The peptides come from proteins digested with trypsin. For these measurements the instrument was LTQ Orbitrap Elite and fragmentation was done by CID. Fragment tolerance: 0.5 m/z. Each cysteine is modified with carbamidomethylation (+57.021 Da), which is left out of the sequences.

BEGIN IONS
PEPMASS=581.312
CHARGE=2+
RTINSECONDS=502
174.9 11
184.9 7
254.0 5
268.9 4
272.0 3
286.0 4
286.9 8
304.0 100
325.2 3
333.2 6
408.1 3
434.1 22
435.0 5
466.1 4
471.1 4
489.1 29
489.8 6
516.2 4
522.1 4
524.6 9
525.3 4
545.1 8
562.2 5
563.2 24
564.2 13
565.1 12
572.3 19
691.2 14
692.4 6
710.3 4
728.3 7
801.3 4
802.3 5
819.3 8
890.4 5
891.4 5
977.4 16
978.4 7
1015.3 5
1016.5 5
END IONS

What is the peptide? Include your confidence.
LASAQKETGEK
Assignment confidence: very high, 99%
Other contenders: -

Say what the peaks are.
b2: 184.9
b3-H2O: 254.0
b3: 272.0
b4-H2O: 325.2
y3: 333.2
y4: 434.1
y4 13C: 435.0
b5: 471.1
y9 2+: 489.1
y10 2+: 524.6
y5-H2O: 545.1
y5: 563.2
precursor-H2O 2+: 572.3
y6: 691.2
y6 13C: 692.4
b7-H2O: 710.3
b7: 728.3
y7-NH3: 802.3
y7: 819.3
y8: 890.4
y9: 977.4
y9 13C: 978.4
b10: 1015.3

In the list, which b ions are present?
b2, b3, b5, b7 and b10.

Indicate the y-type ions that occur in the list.
y3, y4, y5, y6, y7, y8, y9 and y10.

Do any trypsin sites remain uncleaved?
1, located after K6.

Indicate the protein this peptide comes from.
Acetyl-coenzyme A carboxylase carboxyl transferase subunit beta (accD, P0A9Q6), residues 95 to 105.